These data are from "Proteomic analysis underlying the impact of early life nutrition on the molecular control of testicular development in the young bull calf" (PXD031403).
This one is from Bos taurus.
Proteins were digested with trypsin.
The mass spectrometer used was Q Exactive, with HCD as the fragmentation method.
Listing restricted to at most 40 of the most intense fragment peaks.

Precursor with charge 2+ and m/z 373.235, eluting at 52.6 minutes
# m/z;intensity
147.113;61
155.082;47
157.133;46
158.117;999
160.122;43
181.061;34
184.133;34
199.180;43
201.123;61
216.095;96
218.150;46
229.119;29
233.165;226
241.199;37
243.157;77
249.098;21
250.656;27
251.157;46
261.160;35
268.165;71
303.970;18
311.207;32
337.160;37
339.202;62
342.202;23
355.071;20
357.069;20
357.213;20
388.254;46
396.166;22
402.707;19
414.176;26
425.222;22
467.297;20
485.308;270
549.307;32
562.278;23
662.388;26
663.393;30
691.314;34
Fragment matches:
147.113,y1 +K
218.150,y2 +A
388.254,y4 +GL
485.308,y5 +P
243.157,y5++
261.160,b2 +FL
201.123,y2-NH3
233.165,a2
268.165,int. LPG
339.202,int. PGLA
Leading candidate: FLPGLAK
Confidence: 95%
Modified residues: none
Formula: C37H60N8O8
Explained intensity: 33%
Bond coverage: 4 of 6
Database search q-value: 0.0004
Measured neutral mass: 744.455 Da
Order not shown by the fragments: F1-L2, G4-L5